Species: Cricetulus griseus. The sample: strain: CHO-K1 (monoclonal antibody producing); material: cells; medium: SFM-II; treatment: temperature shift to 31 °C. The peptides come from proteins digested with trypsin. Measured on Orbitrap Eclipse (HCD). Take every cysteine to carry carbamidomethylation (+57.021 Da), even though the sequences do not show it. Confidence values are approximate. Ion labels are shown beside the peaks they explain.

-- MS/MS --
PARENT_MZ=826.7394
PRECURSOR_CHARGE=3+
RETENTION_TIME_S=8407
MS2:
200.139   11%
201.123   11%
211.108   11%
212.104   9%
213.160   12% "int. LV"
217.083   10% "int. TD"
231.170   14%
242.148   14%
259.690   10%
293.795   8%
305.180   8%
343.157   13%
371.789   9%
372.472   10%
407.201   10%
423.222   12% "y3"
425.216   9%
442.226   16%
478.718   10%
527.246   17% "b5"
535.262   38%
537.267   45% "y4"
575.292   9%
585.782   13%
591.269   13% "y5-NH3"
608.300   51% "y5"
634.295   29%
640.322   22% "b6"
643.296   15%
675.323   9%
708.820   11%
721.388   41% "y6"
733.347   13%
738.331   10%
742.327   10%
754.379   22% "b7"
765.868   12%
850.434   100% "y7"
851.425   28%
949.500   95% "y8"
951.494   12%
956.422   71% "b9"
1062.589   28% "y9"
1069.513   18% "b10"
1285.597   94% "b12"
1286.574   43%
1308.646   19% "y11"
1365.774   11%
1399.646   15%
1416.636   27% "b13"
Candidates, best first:
* APQETLNSDITDMLVELANFEK, probability 95%
PTMs: none
Share of listed intensity explained: 61%
Protein's organism: Cricetulus griseus
Neutral mass: 2477.196 Da